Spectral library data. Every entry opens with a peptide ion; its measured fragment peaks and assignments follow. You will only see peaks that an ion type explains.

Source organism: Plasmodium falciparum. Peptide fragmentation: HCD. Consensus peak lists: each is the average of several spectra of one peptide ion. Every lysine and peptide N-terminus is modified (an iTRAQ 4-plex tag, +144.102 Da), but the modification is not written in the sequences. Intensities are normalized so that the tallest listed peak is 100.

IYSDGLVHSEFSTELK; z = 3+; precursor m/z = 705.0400
110.072; 100 <imm(H)> | 136.076; 14 <imm(Y)> | 145.108; 30 <whole tag>
209.140; 3 <int. VH-CO> | 215.139; 7 <int. EL-CO> | 217.082; 5 <int. SE>
225.099; 13 <int. HS> | 230.198; 9 <a1> | 237.135; 7 <int. VH>
243.134; 8 <int. EL> | 258.193; 16 <b1> | 286.140; 2 <int. DGL>
291.216; 68 <y1> | 354.142; 5 <int. HSE> | 404.300; 45 <y2>
421.258; 6 <b2> | 508.290; 5 <b3> | 515.279; 14 <b8 2+>
515.332; 6 <y3-H2O> | 533.343; 12 <y3> | 549.790; 8 <b9-H2O 2+>
558.795; 9 <b9 2+> | 602.312; 11 <y9-H2O 2+> | 611.317; 15 <y9 2+>
614.313; 8 <b10-H2O 2+> | 623.317; 35 <b4> | 634.391; 14 <y4>
662.328; 3 <b5-H2O> | 680.339; 53 <b5> | 699.036; 9 <precursor-H2O 3+>
721.424; 24 <y5> | 765.429; 22 <a6> | 793.424; 49 <b6>
864.501; 4 <a7> | 868.492; 22 <y6> | 892.492; 31 <b7>
979.526; 4 <y7-H2O> | 997.534; 14 <y7> | 1066.559; 4 <y8-H2O>
1084.568; 30 <y8> | 1221.626; 7 <y9>
Certainty: 99%